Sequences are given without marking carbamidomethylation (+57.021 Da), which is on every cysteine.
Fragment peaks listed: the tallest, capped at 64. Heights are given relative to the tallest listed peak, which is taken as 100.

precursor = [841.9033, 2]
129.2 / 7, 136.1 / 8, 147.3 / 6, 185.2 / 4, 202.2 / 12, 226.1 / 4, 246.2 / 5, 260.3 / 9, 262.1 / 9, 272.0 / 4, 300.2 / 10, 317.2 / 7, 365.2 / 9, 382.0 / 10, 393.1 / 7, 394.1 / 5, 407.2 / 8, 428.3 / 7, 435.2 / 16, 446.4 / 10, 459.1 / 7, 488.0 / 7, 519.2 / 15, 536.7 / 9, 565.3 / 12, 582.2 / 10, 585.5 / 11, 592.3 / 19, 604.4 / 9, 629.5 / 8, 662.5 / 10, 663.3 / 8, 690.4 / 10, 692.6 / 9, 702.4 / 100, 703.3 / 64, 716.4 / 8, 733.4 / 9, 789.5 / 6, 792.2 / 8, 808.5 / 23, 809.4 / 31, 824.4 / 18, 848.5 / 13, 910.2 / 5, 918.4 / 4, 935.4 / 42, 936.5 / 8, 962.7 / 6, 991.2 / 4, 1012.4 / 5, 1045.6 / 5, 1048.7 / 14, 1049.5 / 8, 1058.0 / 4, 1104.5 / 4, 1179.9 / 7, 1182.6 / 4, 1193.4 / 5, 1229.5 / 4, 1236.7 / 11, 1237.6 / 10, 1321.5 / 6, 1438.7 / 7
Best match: IEGM(+15.99)GMISGTVDDTLK (80%); else IEGMGM(+15.99)ISGTVDDTLK (20%)
The peaks do not settle the modification site.
Source protein: Apolipoprotein B-100 (apoba, A0A8N7T7N7) | Position in protein: 1371-1386 | Protein's organism: Danio rerio | Observed mass: 1681.792 Da
Assignments (best match): 147.3 y1 +K | 260.3 y2 +L | 690.4 y6 | 848.5 y8 +GT | 935.4 y9 +S | 1048.7 y10 +I | 1236.7 y12 +GM | 692.6 y13++ +M(+15.99) | 300.2 b3 +IEG | 129.2 y1-H2O | 918.4 y9-NH3 | 936.5 y9 13C | 1237.6 y12 13C

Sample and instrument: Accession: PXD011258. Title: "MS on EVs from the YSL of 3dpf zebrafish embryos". The origin of the sample is Danio rerio. The sample: material: extracellular vesicles. The digestion used trypsin. Spectra were acquired by HCD fragmentation; the instrument was LTQ Orbitrap. MS2 resolution: low (0.5 m/z tolerance).